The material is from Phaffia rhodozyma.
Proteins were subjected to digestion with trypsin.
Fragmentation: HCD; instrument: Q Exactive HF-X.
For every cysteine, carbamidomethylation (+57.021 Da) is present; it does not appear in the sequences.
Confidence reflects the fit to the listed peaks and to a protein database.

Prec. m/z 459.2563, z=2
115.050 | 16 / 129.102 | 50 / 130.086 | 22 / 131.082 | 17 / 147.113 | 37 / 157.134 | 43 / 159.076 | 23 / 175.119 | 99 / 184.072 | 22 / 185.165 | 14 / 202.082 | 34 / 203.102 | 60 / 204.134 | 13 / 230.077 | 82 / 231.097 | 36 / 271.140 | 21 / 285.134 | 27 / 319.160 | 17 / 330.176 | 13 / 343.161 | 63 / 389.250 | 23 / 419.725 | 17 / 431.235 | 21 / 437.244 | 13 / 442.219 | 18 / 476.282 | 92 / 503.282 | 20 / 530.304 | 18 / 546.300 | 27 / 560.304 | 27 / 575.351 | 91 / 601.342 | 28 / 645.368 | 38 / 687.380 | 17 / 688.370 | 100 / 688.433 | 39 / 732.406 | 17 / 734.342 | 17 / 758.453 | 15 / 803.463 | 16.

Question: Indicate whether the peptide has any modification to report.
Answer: Yep: a diglycine remnant of ubiquitin on K6.

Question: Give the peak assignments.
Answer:
y3: 476.282
y4: 575.351
b2: 230.077
b3: 343.161
y1-H2O: 129.102
y5: 688.433
y1: 147.113
a2: 202.082
y2: 389.250
y1-NH3: 130.086
y6: 803.463

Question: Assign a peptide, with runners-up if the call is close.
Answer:
* NDLVSK(+114.04)K | 99%

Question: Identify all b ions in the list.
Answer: b2 and b3.

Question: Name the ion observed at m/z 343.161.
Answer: The peak at m/z 343.161 is the ion b3, which here means the first 3 residues (NDL), charge 1+.

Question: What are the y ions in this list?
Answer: y1, y2, y3, y4, y5 and y6.